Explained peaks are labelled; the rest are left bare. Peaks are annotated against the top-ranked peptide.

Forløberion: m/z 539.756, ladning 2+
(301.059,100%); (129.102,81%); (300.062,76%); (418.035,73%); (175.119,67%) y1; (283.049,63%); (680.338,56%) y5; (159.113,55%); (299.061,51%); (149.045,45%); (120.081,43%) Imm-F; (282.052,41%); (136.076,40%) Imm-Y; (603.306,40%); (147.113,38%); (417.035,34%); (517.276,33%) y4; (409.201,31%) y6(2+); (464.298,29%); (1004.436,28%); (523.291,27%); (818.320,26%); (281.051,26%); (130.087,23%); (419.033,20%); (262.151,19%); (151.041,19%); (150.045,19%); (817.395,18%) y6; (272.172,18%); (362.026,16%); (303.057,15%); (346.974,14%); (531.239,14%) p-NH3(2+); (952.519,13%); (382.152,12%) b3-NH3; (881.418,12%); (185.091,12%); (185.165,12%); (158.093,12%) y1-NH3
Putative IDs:
- FNHYLNDR: 0.99
Modified residues: none
Matched intensity: 24%
Bonds covered: 4 of 7
Measured neutral mass: 1077.497 Da
Order not fixed by the main ion series: F1-N2, L5-D7

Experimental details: Digestion of the proteins employed trypsin. Run on Q Exactive HF, fragmented with HCD.